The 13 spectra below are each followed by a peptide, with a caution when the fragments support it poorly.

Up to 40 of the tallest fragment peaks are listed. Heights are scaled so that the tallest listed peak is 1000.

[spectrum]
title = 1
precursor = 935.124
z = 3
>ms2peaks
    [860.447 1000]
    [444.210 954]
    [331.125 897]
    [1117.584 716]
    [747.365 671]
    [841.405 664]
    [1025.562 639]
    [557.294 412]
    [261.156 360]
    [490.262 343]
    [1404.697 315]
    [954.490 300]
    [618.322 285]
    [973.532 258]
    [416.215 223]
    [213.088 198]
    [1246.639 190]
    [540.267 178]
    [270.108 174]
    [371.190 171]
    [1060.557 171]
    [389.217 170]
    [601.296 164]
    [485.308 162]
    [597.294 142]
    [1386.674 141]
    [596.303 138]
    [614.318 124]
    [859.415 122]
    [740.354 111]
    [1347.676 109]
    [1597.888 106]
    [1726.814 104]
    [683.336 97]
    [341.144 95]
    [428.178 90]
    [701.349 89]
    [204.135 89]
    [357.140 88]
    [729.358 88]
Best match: (+57.02)-TGDLLGSGTISGPDAGTEGSILEQTQGGK
Probability correct: 75%
Also possible: none in contention
Fragment ions: [(204.14, "y2"), (261.16, "y3"), (389.22, "y4"), (490.26, "y5"), (618.32, "y6"), (747.37, "y7"), (860.45, "y8"), (973.53, "y9"), (1060.56, "y10"), (1117.58, "y11"), (1246.64, "y12"), (1347.68, "y13"), (1404.70, "y14"), (331.13, "b3"), (444.21, "b4"), (557.29, "b5"), (614.32, "b6"), (701.35, "b7"), (859.42, "b9"), (601.30, "y6-NH3"), (729.36, "y7-H2O"), (1726.81, "y18-H2O"), (596.30, "b6-H2O"), (683.34, "b7-H2O"), (740.35, "b8-H2O"), (841.41, "b9-H2O"), (954.49, "b10-H2O"), (416.22, "a4"), (213.09, "int(PD)"), (270.11, "int(GPD)"), (341.14, "int(GPDA)"), (357.14, "int(SGPD)"), (371.19, "int(LEQ)")]

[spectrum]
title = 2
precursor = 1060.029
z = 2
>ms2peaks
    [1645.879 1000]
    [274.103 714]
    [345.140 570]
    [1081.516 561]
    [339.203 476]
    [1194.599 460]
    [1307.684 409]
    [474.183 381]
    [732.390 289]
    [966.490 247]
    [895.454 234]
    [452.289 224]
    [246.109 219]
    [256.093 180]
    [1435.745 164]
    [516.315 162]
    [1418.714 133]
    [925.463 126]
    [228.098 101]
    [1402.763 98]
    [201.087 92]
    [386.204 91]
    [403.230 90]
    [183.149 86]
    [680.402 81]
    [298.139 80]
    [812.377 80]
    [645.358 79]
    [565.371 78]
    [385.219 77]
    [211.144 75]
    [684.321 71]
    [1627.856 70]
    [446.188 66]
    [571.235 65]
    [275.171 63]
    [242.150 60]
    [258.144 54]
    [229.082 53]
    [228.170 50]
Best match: (+57.02)-SEAEPLQLIDAYSELQQK
Probability correct: 75%
Also possible: none in contention
Fragment ions: [(275.17, "y2"), (403.23, "y3"), (516.32, "y4"), (645.36, "y5"), (732.39, "y6"), (895.45, "y7"), (966.49, "y8"), (1081.52, "y9"), (1194.60, "y10"), (1307.68, "y11"), (1435.75, "y12"), (1645.88, "y14"), (274.10, "b2"), (345.14, "b3"), (474.18, "b4"), (571.24, "b5"), (684.32, "b6"), (812.38, "b7"), (925.46, "b8"), (258.14, "y2-NH3"), (385.22, "y3-H2O"), (386.20, "y3-NH3"), (1418.71, "y12-NH3"), (1627.86, "y14-H2O"), (256.09, "b2-H2O"), (246.11, "a2"), (446.19, "a4"), (183.15, "int(PL-CO)"), (201.09, "int(EA)"), (211.14, "int(PL)"), (242.15, "int(LQ)"), (298.14, "int(AEP)"), (339.20, "int(PLQ)"), (452.29, "int(PLQL)"), (565.37, "int(PLQLI)"), (680.40, "int(PLQLID)")]

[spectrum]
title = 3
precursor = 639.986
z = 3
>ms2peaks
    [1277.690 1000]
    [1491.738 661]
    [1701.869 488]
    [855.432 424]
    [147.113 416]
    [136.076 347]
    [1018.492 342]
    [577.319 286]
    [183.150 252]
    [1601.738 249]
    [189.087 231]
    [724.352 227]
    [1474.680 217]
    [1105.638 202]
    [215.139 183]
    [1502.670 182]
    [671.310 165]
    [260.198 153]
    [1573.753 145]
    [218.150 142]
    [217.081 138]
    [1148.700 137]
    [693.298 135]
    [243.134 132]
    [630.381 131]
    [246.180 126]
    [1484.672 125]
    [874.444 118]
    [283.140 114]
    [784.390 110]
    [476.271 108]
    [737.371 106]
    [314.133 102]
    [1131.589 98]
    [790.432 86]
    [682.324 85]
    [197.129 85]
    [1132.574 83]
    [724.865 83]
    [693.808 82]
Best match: SEPIPETQEGPVTVVVAK with a calcium ion in place of two protons (+37.947 Da) (unlocalised)
Probability correct: 30%
Also possible: none in contention
Fragment ions: [(147.11, "y1"), (218.15, "y2"), (1491.74, "y14"), (1701.87, "y16"), (217.08, "b2"), (314.13, "b3"), (1502.67, "b14"), (1601.74, "b15"), (737.37, "y14-H2O++"), (1484.67, "b14-H2O"), (189.09, "a2"), (1474.68, "a14")]

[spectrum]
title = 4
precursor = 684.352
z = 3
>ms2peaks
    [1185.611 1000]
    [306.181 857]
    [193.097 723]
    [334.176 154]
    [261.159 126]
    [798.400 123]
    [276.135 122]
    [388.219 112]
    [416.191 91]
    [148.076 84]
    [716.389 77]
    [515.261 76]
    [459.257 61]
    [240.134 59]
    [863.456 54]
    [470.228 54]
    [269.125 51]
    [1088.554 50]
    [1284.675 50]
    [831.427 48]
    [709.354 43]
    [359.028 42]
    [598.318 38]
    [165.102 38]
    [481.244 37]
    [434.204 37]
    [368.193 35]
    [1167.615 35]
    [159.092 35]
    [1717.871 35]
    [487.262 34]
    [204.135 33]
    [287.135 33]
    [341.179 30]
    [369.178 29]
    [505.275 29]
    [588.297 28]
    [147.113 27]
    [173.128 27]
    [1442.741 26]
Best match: (+57.02)-YIFQGTVPGSIDKEAPSGK
Probability correct: 70%
Also possible: none in contention
Fragment ions: [(147.11, "y1"), (204.14, "y2"), (388.22, "y4"), (459.26, "y5"), (588.30, "y6"), (716.39, "y7"), (831.43, "y8"), (1088.55, "y11"), (1185.61, "y12"), (1284.68, "y13"), (1442.74, "y15"), (1717.87, "y17"), (334.18, "b2"), (481.24, "b3"), (193.10, "a1"), (306.18, "a2"), (261.16, "int(IF)"), (269.13, "int(QGT-H2O)"), (276.14, "int(FQ)"), (287.14, "int(QGT)"), (341.18, "int(VPGS)"), (434.20, "int(FQGT)"), (470.23, "int(PGSID)"), (598.32, "int(PGSIDK)")]

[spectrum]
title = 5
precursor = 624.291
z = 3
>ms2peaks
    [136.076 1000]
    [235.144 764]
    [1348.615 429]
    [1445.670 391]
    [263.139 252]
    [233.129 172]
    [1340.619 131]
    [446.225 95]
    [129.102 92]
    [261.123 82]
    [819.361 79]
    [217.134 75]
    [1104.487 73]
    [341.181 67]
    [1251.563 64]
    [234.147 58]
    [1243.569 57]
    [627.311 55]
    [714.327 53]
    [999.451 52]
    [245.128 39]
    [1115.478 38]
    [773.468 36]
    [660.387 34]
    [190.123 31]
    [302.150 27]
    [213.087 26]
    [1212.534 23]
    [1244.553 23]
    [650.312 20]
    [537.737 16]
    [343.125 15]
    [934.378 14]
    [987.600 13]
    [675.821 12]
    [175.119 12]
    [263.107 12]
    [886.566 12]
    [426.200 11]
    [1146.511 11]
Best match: YVYPPFGIDFGFPDKS and a sodium ion in place of a proton (+21.982 Da), position not fixed by the fragments
Probability correct: 90%
Also possible: none in contention
Fragment ions: [(234.15, "y2"), (446.23, "y4"), (650.31, "y6"), (934.38, "y8"), (1104.49, "y10"), (1251.56, "y11"), (1348.62, "y12"), (1445.67, "y13"), (263.14, "b2"), (426.20, "b3"), (714.33, "y13-H2O++"), (245.13, "b2-H2O"), (235.14, "a2"), (213.09, "int(PD)"), (233.13, "int(YP-CO)"), (261.12, "int(YP)"), (302.15, "int(PFG)"), (341.18, "int(PDK)"), (136.08, "Imm-Y")]

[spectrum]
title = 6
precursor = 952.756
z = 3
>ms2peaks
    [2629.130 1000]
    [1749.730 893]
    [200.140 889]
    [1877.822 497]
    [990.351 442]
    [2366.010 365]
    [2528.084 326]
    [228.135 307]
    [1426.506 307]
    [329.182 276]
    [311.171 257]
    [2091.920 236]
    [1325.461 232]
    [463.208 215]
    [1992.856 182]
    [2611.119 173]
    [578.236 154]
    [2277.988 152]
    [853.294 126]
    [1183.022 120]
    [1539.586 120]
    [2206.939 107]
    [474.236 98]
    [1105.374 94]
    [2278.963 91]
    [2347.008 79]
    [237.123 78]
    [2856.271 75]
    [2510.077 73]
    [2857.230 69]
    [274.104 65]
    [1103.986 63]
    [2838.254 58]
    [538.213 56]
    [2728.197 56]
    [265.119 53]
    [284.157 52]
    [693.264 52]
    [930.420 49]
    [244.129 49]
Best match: (+57.02)-AVTYSADVDKPLLTGYDHC(+57.02)DDC(+57.02)QR
Probability correct: 90%
Also possible: none in contention
Share of listed intensity explained: 92%; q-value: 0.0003
Fragment ions: [(463.21, "y3"), (578.24, "y4"), (693.26, "y5"), (853.29, "y6"), (990.35, "y7"), (1105.37, "y8"), (1325.46, "y10"), (1426.51, "y11"), (1539.59, "y12"), (1749.73, "y14"), (1877.82, "y15"), (1992.86, "y16"), (2091.92, "y17"), (2206.94, "y18"), (1103.99, "y18++"), (2277.99, "y19"), (1183.02, "y20++"), (2528.08, "y21"), (2629.13, "y22"), (2728.20, "y23"), (228.14, "b2"), (329.18, "b3"), (930.42, "y15-H2O++"), (2347.01, "y20-H2O"), (2510.08, "y21-H2O"), (2611.12, "y22-H2O"), (311.17, "b3-H2O"), (474.24, "b4-H2O"), (200.14, "a2"), (2856.27, "precursor"), (237.12, "int(TY-CO)"), (244.13, "int(DK)"), (265.12, "int(TY)"), (274.10, "int(SAD)")]

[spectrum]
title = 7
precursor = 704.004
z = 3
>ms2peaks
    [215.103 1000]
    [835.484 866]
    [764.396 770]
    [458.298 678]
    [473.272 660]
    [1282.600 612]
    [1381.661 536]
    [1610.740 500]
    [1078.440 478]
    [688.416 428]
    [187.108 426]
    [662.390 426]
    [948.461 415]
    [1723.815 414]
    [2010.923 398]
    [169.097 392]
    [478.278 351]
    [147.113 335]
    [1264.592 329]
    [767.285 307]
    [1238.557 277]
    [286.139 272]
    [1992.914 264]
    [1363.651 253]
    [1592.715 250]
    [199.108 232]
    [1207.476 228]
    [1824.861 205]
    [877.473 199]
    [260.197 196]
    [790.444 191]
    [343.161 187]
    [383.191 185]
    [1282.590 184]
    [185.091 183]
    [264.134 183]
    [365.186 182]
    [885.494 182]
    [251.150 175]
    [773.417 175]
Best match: VDATLNDVPDEIQGFPTIK and a calcium ion in place of two protons (+37.947 Da), position not fixed by the fragments
Probability correct: 90%
Also possible: none in contention
Fragment ions: [(147.11, "y1"), (260.20, "y2"), (458.30, "y4"), (662.39, "y6"), (790.44, "y7"), (1610.74, "y14"), (1723.82, "y15"), (1824.86, "y16"), (948.46, "y17++"), (2010.92, "y18"), (215.10, "b2"), (286.14, "b3"), (767.29, "b7"), (1078.44, "b10"), (1207.48, "b11"), (773.42, "y7-NH3"), (1592.72, "y14-H2O"), (1992.91, "y18-H2O"), (187.11, "a2"), (199.11, "int(PT)")]

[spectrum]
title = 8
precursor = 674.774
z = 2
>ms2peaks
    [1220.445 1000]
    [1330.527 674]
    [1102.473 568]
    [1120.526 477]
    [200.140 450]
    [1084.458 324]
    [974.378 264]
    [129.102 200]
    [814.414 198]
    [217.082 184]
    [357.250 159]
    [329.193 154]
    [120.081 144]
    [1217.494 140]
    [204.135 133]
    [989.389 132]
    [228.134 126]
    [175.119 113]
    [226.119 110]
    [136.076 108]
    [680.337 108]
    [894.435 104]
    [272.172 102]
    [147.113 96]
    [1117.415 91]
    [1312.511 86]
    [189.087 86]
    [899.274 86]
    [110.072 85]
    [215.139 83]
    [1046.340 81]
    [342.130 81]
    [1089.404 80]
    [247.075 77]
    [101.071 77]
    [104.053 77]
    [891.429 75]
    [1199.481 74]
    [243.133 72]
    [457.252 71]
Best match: MDINEEEFVGK with a calcium ion in place of two protons (+37.947 Da) (unlocalised)
Probability correct: 90%
Also possible: none in contention
Fragment ions: [(147.11, "y1"), (204.14, "y2"), (989.39, "y8"), (1102.47, "y9"), (1217.49, "y10"), (247.08, "b2"), (899.27, "b7"), (1046.34, "b8"), (129.10, "y1-H2O"), (1084.46, "y9-H2O"), (1199.48, "y10-H2O"), (104.05, "Imm-M"), (120.08, "Imm-F")]

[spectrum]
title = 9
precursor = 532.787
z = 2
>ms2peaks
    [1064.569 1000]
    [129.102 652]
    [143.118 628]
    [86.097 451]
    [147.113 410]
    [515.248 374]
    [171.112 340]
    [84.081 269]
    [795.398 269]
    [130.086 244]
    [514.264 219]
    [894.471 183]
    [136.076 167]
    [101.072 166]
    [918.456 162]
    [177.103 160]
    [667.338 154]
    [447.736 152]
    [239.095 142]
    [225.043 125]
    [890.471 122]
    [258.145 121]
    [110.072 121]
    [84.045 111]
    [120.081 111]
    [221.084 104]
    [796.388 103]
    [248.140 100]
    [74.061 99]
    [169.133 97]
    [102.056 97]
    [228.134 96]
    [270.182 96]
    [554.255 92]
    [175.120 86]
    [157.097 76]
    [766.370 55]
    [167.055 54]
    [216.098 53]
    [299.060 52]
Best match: GLVQLQQEK with a sodium ion in place of a proton (+21.982 Da); the site is not settled
Probability correct: 90%
Also possible: none in contention
Fragment ions: [(147.11, "y1"), (554.26, "y4"), (667.34, "y5"), (795.40, "y6"), (894.47, "y7"), (447.74, "y7++"), (171.11, "b2"), (270.18, "b3"), (129.10, "y1-H2O"), (130.09, "y1-NH3"), (143.12, "a2"), (1064.57, "precursor"), (84.05, "Imm-Q-NH3"), (84.08, "Imm-K-NH3"), (86.10, "Imm-L/I"), (101.07, "Imm-Q")]

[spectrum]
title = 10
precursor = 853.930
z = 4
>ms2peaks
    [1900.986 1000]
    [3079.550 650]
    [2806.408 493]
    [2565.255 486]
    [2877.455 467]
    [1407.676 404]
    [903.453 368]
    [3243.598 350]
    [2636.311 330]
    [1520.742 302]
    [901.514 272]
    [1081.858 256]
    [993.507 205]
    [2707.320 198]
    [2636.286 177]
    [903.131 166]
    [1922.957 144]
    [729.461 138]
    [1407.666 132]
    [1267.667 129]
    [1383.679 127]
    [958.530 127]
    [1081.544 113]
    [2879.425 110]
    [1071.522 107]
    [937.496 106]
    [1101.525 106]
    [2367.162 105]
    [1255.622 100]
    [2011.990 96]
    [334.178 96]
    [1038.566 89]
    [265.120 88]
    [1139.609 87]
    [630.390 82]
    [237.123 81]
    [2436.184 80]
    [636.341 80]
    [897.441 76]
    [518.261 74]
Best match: AVYTTAVAAGAASVQEPGLLHDETHGDVATAVIR plus a sodium ion in place of a proton (+21.982 Da), site not determined
Probability correct: 40%
Also possible: none in contention
Fragment ions: [(630.39, "y6"), (729.46, "y7"), (901.51, "y9"), (1038.57, "y10"), (1139.61, "y11"), (1383.68, "y13"), (1520.74, "y14"), (1900.99, "y18"), (2565.26, "y25"), (2636.31, "y26"), (2707.32, "y27"), (903.13, "y27+++"), (2806.41, "y28"), (2877.46, "y29"), (993.51, "y30+++"), (3079.55, "y31"), (1081.54, "y32+++"), (334.18, "b3"), (518.26, "b5-H2O"), (2011.99, "b21-H2O"), (237.12, "int(YT-CO)"), (265.12, "int(YT)")]

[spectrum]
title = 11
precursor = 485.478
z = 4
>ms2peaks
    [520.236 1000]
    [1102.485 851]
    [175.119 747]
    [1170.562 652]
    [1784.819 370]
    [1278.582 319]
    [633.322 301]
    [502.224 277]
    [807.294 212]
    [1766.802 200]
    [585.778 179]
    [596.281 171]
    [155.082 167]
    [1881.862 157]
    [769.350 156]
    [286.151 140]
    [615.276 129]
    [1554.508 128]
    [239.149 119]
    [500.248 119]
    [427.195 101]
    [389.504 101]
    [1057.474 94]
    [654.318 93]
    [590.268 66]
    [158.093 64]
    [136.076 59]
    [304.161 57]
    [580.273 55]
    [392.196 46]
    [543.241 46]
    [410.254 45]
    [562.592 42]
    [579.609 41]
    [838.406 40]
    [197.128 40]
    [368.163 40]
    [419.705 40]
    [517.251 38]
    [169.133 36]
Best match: GPVREDDILC(+57.02)LLESER, carrying a calcium ion in place of two protons (+37.947 Da) at an undetermined site
Probability correct: 90%
Also possible: none in contention
Fragment ions: [(175.12, "y1"), (304.16, "y2"), (1057.47, "y8"), (1170.56, "y9"), (585.78, "y9++"), (562.59, "y13+++"), (1784.82, "y14"), (1881.86, "y15"), (155.08, "b2"), (410.25, "b4"), (654.32, "b6"), (769.35, "b7"), (158.09, "y1-NH3"), (286.15, "y2-H2O"), (520.24, "y8-H2O++"), (1766.80, "y14-H2O"), (169.13, "int(PV-CO)"), (197.13, "int(PV)"), (500.25, "int(VRED)")]

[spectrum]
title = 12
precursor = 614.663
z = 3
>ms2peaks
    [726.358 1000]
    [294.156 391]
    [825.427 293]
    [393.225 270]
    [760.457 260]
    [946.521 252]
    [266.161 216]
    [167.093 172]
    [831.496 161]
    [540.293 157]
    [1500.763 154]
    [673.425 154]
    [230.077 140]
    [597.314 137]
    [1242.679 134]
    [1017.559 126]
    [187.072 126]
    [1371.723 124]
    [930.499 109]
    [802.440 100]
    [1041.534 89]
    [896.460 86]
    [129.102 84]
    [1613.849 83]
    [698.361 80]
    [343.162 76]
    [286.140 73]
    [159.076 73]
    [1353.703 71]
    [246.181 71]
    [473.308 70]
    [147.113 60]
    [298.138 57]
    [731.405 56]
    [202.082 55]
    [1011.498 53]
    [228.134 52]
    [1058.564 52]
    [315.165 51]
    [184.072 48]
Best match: (+57.02)-HVVFGEVADASSLNIVK
Probability correct: 45%
Also possible: H(+57.02)VVFGEVADASSLNIVK, probability 25%
Fragment ions (first sequence): [(147.11, "y1"), (246.18, "y2"), (473.31, "y4"), (673.43, "y6"), (760.46, "y7"), (831.50, "y8"), (946.52, "y9"), (1017.56, "y10"), (294.16, "b2"), (393.23, "b3"), (540.29, "b4"), (597.31, "b5"), (726.36, "b6"), (825.43, "b7"), (896.46, "b8"), (1011.50, "b9"), (129.10, "y1-H2O"), (167.09, "a1"), (266.16, "a2"), (698.36, "a6"), (159.08, "int(AS)"), (187.07, "int(GE)"), (228.13, "int(LN)"), (286.14, "int(GEV)"), (315.17, "int(SLN)")]

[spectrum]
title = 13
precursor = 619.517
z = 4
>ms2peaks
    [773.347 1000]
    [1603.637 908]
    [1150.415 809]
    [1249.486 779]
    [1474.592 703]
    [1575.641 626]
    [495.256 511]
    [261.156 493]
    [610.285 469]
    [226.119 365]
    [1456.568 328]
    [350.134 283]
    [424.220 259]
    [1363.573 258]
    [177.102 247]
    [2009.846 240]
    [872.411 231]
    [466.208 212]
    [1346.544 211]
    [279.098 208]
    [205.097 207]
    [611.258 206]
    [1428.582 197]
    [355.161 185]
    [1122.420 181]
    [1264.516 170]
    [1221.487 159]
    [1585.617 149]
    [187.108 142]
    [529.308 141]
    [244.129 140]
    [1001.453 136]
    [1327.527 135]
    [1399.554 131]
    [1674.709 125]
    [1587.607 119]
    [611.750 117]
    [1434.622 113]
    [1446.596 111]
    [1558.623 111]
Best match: unknown

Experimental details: Sample organism: Verticillium dahliae JR2. Digestion enzyme: trypsin. Acquisition instrument: Q Exactive HF. Fragment m/z values are singly charged equivalents where a charge could be assigned, and as recorded otherwise.